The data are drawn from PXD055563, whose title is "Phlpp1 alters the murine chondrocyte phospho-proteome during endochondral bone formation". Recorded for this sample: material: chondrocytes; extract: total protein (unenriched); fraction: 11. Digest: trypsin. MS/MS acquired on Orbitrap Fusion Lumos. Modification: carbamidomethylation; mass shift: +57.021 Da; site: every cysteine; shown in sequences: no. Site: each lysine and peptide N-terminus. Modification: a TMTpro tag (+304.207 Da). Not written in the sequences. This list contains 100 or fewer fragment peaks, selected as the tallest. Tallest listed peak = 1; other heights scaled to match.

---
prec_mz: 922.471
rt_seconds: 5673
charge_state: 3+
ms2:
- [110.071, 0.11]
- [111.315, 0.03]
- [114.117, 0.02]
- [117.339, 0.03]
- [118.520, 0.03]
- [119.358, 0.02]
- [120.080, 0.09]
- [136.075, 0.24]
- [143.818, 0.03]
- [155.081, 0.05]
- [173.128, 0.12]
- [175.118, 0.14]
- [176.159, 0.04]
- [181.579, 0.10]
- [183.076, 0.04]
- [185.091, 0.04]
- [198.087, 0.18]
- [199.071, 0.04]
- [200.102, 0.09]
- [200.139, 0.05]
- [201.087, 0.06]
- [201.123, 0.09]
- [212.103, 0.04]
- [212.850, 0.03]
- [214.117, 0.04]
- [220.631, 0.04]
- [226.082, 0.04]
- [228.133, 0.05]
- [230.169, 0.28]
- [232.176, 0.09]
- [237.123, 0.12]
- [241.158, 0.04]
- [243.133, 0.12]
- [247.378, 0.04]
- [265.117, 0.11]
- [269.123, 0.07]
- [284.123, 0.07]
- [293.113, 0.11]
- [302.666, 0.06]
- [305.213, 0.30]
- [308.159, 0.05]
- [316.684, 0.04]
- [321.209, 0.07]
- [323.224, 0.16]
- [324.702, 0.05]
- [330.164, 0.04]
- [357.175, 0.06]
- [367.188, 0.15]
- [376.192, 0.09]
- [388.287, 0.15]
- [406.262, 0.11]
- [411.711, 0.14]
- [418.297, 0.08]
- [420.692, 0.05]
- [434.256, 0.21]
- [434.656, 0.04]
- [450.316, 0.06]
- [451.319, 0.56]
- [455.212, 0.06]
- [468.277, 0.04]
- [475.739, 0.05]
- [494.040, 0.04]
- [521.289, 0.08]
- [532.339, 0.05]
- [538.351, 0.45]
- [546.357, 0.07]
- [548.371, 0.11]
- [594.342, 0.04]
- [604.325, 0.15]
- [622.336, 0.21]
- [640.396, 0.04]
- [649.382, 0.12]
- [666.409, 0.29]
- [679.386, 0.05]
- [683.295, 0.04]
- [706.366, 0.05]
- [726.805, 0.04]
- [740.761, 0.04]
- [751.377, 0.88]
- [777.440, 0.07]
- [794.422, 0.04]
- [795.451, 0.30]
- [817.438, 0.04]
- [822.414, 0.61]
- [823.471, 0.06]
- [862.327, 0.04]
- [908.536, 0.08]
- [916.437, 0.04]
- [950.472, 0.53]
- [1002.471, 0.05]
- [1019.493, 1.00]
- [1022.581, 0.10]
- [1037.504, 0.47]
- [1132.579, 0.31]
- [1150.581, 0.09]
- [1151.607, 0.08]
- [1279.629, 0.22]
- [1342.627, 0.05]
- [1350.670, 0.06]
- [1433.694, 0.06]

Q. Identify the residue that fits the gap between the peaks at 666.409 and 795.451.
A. Observed difference: 129.042. Matching residue: glutamate (E). Residue mass: 129.043.

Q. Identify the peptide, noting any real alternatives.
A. ESTEAQSLEATYENLEQSK (confidence 99%)

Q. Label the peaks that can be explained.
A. 136.075 = imm Y, 173.128 = internal-SL-CO, 183.076 = internal-EA-H2O, 200.102 = internal-AQ, 200.139 = internal-NL-CO, 201.087 = internal-EA, 201.123 = internal-SL, 228.133 = internal-NL, 237.123 = internal-TY-CO, 243.133 = internal-LE, 265.117 = internal-TY, 293.113 = internal-YE, 305.213 = whole tag, 324.702 = y3-H2O^2, 330.164 = internal-SLE, 357.175 = internal-ENL, 406.262 = a1, 434.256 = b1, 451.319 = y1, 521.289 = b2, 538.351 = y2, 594.342 = a3, 604.325 = b3-H2O, 622.336 = b3, 649.382 = y3-NH3, 666.409 = y3, 751.377 = b4, 777.440 = y4-H2O, 794.422 = a5, 795.451 = y4, 822.414 = b5, 908.536 = y5, 950.472 = b6, 1019.493 = b7-H2O, 1022.581 = y6, 1037.504 = b7, 1132.579 = b8-H2O, 1150.581 = b8, 1279.629 = b9, 1350.670 = b10, 1433.694 = b11-H2O